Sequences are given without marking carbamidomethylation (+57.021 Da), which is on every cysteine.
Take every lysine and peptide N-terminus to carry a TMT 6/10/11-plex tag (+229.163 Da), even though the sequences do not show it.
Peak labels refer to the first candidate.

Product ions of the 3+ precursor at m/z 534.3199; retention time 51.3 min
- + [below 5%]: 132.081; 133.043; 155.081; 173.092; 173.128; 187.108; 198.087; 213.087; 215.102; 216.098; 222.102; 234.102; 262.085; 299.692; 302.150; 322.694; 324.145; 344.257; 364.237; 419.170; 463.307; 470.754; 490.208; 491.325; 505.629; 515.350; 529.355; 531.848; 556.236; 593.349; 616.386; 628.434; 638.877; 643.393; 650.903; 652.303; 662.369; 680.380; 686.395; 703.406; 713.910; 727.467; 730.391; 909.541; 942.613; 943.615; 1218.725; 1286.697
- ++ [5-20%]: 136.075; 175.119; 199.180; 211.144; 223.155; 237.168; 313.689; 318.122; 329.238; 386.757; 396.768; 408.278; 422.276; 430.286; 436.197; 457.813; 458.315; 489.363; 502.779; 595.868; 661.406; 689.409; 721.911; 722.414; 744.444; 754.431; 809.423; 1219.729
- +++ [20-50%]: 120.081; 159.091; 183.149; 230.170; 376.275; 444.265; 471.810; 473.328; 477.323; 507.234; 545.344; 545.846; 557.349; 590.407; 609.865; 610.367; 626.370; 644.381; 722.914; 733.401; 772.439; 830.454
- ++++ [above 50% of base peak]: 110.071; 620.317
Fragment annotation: 175.12 (y1); 396.77 (y4 2+); 430.29 (b2); 593.35 (b3); 680.38 (b4); 809.42 (b5); 515.35 (y2-NH3); 628.43 (y3-NH3); 662.37 (b4-H2O); 120.08 (imm F); 136.08 (imm Y); 230.17 (cleaved tag)
Suggested sequence: SIYSEFLKR
ID confidence: good, 90%
Could also be: -
Mods: only the fixed ones | Formula: C69[13C]8H123N15[15N]2O19 | Calculated mass: 1599.9390 Da | Mass error: -0.7 ppm | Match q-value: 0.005 | From protein: 2-aminomuconic semialdehyde dehydrogenase (Aldh8a1, Q8BH00) | Observed mass: 1599.938 Da
Probable co-eluting peptide: VDLSQPLIATCR/3 at m/z 534.63, with 436.20 (y3); 444.27 (b2); 507.23 (y4); 557.35 (b3); 620.32 (y5); 644.38 (b4); 733.40 (y6); 772.44 (b5); 830.45 (y7)

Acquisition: The sample was prepared from Mus musculus. The sample: strain: C57BL/6N; sex: male and female mixed in TMT set. Proteolysis was carried out with trypsin. The instrument in this experiment was Orbitrap Exploris 240; ions were fragmented by HCD.